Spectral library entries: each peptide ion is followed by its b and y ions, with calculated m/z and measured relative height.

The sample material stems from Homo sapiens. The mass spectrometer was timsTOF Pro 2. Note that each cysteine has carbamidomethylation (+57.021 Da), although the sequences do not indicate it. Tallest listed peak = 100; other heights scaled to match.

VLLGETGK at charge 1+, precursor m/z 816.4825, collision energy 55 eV
305.1819(84) = y3, 326.2438(100) = b3, 434.2245(58) = y4, 491.2460(88) = y5,
512.3079(45) = b5, 604.3301(60) = y6, 613.3555(49) = b6, 717.4141(39) = y7

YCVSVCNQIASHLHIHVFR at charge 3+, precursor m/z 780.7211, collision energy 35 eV
324.1013(70) = b2, 423.1697(35) = b3, 558.3147(72) = y4, 573.3199(56) = y9++,
608.8385(46) = y10++, 609.2701(39) = b5, 671.3987(27) = y5, 769.3008(15) = b6,
786.4313(40) = y13++, 808.4576(20) = y6, 866.4467(49) = y14++, 915.9808(44) = y15++,
959.4969(55) = y16++, 1009.0311(52) = y17++, 1083.5222(100) = b18++, 1089.0464(43) = y18++

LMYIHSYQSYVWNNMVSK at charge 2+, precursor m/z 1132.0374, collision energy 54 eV
521.2792(46) = b4, 578.2966(30) = y5, 658.3381(82) = b5, 692.3396(41) = y6,
745.3702(51) = b6, 878.4189(30) = y7, 908.4335(56) = b7, 1036.4921(37) = b8,
1123.5240(100) = b9, 1140.5507(6) = y9, 1286.5874(34) = b10, 1355.6412(58) = y11,
1385.6559(31) = b11, 1518.7046(46) = y12, 1605.7366(46) = y13